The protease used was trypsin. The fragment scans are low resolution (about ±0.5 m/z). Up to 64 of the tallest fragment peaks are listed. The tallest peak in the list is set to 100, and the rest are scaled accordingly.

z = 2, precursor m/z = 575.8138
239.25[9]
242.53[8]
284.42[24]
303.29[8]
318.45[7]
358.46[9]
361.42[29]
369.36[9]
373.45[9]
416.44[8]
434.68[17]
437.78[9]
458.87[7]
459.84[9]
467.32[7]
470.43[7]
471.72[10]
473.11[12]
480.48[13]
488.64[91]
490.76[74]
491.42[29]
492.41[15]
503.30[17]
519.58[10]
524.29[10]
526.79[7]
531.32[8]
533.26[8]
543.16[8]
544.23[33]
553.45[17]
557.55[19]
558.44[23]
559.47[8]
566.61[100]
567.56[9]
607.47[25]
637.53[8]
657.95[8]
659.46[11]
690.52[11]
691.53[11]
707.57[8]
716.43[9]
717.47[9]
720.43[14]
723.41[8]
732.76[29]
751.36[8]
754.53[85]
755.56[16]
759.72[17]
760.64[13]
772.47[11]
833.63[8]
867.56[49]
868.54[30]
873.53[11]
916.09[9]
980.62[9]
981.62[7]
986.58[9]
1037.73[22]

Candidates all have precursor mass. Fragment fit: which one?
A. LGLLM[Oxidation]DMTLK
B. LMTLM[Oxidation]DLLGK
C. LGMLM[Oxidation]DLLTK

A: LGLLM[Oxidation]DMTLK. Matched ions (b and y): 13 for A, 3 for B and 5 for C.

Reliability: 99%
Ion assignments:
ion	m/z
y3	361.42
y4	492.41
y5	607.47
y6	754.53
y7	867.56
y8	980.62
y8++	490.76
y9	1037.73
y9++	519.58
b3	284.42
b6	659.46
b7-H2O	772.47
b8-H2O	873.53
b9-H2O	986.58
parent-H2O++	566.61
y6 isotope	755.56
y7 isotope	868.54